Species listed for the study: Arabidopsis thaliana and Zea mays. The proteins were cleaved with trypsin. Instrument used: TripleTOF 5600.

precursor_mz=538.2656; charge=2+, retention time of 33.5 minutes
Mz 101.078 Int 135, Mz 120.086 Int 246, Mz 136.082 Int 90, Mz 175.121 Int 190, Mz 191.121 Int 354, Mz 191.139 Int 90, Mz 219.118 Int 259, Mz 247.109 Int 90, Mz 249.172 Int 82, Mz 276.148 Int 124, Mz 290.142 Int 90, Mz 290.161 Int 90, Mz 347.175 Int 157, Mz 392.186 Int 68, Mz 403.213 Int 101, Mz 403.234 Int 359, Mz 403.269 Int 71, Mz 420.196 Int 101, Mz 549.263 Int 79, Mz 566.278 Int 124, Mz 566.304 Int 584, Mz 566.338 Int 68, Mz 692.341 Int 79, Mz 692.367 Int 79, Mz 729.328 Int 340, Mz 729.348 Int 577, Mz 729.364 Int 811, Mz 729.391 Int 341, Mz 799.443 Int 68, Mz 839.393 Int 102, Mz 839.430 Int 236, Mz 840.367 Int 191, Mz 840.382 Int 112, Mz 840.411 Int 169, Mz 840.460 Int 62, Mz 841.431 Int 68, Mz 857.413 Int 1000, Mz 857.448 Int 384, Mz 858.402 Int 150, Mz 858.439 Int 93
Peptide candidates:
* AFQYYLDR (0.99)
Error: +3.0 ppm; Cleavages seen: 6 of 7; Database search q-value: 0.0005; Observed mass: 1074.517 Da
Fragment matches: 175.121 (y(1)) | 191.121 (a(2)) | 219.118 (b(2)) | 290.142 (y(2)) | 347.175 (b(3)) | 392.186 (int(YLD)) | 403.234 (y(3)) | 549.263 (y(4)-NH3) | 566.304 (y(4)) | 729.364 (y(5)) | 839.393 (y(6)-H2O) | 840.382 (y(6)-NH3) | 857.413 (y(6)) | 858.402 (y(6) isotope)